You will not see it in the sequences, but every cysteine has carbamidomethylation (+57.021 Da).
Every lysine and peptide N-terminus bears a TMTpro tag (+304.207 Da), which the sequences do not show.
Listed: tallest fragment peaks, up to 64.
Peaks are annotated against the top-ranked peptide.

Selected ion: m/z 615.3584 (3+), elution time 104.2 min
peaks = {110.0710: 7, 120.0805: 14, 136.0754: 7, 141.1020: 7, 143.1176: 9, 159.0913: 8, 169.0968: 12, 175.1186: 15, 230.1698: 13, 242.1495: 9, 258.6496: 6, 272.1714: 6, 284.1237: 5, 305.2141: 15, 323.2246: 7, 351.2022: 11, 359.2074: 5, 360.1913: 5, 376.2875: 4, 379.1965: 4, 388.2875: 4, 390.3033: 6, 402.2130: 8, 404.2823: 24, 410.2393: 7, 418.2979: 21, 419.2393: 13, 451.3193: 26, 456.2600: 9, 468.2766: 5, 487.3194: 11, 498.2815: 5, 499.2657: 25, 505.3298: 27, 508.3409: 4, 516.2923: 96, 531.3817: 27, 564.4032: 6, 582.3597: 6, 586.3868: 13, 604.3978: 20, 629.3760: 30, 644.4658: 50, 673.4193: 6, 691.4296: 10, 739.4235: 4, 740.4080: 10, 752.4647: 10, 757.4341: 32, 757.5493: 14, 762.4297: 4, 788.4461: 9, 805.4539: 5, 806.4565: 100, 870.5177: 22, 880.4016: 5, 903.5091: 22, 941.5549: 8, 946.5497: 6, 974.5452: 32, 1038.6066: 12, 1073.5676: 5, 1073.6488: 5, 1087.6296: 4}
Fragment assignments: 175.12 = y1 +R, 419.24 = y3 +PF, 516.29 = y4 +P, 258.65 = y4++, 629.38 = y5 +I, 757.43 = y6 +Q, 870.52 = y7 +L, 941.55 = y8 +A, 1038.61 = y9 +P, 404.28 = b1 +V, 505.33 = b2 +T, 604.40 = b3 +V, 691.43 = b4 +S, 806.46 = b5 +D, 903.51 = b6 +P, 974.55 = b7 +A, 1087.63 = b8 +L, 402.21 = y3-NH3, 498.28 = y4-H2O, 499.27 = y4-NH3, 740.41 = y6-NH3, 487.32 = b2-H2O, 586.39 = b3-H2O, 673.42 = b4-H2O, 788.45 = b5-H2O, 376.29 = a1, 946.55 = a7, 141.10 = PA-CO internal, 169.10 = PA internal, 242.15 = LQ internal, 284.12 = DPA internal, 410.24 = PALQ internal, 120.08 = immonium F, 305.21 = cleaved tag
Putative IDs:
  VTVSDPALQIPPFR (firm, 99%)
PTMs: only the fixed ones; Precursor error: +0.3 ppm; Matched intensity: 68%; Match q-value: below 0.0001; Protein: RNA helicase aquarius (Aqr, Q8CFQ3); Location: 735-748; Protein's organism: Mus musculus

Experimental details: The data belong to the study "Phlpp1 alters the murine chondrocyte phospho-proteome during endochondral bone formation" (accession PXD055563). Sample species: Mus musculus. Peptides were generated by digestion with trypsin. MS used: Orbitrap Fusion Lumos.